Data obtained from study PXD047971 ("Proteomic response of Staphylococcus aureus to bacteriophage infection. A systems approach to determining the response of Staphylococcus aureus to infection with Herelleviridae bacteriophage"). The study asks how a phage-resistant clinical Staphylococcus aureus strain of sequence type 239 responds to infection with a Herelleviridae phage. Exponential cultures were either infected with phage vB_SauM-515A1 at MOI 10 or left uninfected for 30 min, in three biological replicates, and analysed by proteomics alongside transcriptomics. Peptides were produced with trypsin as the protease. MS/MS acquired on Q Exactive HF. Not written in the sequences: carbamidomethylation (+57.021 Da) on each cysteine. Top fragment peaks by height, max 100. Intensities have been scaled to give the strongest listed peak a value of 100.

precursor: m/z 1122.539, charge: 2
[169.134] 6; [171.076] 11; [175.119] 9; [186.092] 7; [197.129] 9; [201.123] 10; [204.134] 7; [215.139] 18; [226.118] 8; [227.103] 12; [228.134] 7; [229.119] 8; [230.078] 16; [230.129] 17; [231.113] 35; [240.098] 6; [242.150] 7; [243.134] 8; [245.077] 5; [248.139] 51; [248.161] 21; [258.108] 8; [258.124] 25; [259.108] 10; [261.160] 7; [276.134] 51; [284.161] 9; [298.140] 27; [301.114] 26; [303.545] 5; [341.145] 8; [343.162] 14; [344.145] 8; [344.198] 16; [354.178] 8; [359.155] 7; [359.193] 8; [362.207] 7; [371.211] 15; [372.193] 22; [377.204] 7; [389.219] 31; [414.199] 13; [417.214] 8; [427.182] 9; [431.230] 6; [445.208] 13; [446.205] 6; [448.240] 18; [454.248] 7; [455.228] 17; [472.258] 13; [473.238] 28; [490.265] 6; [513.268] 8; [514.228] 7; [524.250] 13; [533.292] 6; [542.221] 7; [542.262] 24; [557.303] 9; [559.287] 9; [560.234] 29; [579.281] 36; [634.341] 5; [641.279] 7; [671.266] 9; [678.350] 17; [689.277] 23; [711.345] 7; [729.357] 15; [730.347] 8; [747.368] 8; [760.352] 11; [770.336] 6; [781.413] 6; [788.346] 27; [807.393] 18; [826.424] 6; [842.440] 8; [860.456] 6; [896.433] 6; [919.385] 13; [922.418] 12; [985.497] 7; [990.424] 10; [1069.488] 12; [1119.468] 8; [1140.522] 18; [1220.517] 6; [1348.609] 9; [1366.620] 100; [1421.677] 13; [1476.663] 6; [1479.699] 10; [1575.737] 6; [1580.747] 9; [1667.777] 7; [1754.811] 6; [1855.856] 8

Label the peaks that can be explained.
1366.62 → y12
248.14 → a2
276.13 → b2
579.28 → y5
389.22 → b3
560.23 → internal PEAFD
473.24 → b4-NH3
298.14 → internal PEA
258.12 → b2-H2O
689.28 → internal PEAFDE
372.19 → b3-NH3
248.16 → y2
448.24 → y4
807.39 → y7
215.14 → internal IT
1140.52 → y10
678.35 → y6
344.20 → internal FIT-H2O
371.21 → b3-H2O
445.21 → internal PEAF
472.26 → b4-H2O
922.42 → y8
227.10 → internal PE
1069.49 → y9
1479.70 → y13
259.11 → b2-NH3
201.12 → internal EV-CO
1580.75 → y14
197.13 → internal IT-H2O
1348.61 → y12-H2O
559.29 → b5-H2O
229.12 → internal EV
1855.86 → y17
344.15 → internal DEV
359.19 → y3-H2O
747.37 → b7-H2O
1667.78 → y15
261.16 → internal FI
362.21 → internal FIT
377.20 → y3
860.46 → b8-H2O
1754.81 → y16
490.27 → b4
245.08 → internal DE

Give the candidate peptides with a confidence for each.
QFITSSTLPEAFDEVMAETK
Confidence in the match: near certain, 99%

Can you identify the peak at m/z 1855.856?
m/z 1855.856, ion y17, the last 17 residues (TSSTLPEAFDEVMAETK), charge 1+.

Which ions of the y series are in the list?
y2, y3, y4, y5, y6, y7, y8, y9, y10, y12, y13, y14, y15, y16 and y17.

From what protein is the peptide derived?
Rqc2 homolog RqcH (rqcH, A0A0E8GCM1), residues 214 to 233.